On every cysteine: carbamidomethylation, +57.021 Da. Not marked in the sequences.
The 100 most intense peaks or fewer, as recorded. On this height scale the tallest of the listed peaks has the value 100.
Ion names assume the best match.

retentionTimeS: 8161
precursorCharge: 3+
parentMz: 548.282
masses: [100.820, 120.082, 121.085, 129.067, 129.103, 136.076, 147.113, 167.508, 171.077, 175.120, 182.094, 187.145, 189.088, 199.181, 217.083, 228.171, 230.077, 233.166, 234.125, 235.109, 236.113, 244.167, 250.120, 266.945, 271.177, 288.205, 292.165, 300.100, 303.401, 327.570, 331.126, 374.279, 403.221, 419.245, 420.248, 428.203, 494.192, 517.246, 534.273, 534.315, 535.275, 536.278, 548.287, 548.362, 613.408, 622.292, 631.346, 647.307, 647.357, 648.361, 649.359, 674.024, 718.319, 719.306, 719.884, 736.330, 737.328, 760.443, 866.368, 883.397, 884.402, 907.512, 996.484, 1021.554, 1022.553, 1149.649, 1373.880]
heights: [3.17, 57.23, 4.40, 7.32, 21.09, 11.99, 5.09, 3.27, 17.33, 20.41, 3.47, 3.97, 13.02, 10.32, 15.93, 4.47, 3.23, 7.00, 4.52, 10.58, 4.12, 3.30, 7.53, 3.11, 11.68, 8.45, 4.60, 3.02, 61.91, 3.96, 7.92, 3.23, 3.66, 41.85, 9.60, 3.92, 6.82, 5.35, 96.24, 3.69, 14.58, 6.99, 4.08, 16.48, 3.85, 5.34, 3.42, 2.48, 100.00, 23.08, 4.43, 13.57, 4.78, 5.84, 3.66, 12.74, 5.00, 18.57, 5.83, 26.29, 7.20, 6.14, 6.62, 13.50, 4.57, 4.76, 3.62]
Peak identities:
y1 +R: 175.120
y2 +L: 288.205
y3 +M: 419.245
y4 +D: 534.273
y5 +I: 647.357
y6 +L: 760.443
y7 +F: 907.512
y8 +N: 1021.554
y9 +K: 1149.649
b2 +TD: 217.083
b3 +N: 331.126
b4 +Y: 494.192
b5 +K: 622.292
b6 +N: 736.330
b7 +F: 883.397
b8 +L: 996.484
y2-NH3: 271.177
y4-NH3: 517.246
b6-H2O: 718.319
b6-NH3: 719.306
b7-NH3: 866.368
a2: 189.088
internal DN: 230.077
internal YK: 292.165
F immonium: 120.082
Y immonium: 136.076
F immonium 13C: 121.085
y3 13C: 420.248
y4 13C: 535.275
y4 13C2: 536.278
y5 13C: 648.361
y5 13C2: 649.359
b6 13C: 737.328
b7 13C: 884.402
y8 13C: 1022.553
Best match: TDNYKNFLIDMLR (99%)
Explained intensity: 70%; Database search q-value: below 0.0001; Protein: Glycine N-methyltransferase (Gnmt, Q9VG42); Residues: 45-57; Measured neutral mass: 1641.824 Da

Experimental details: The sample is from Drosophila melanogaster. Digest: trypsin. The experiment used HCD for fragmentation.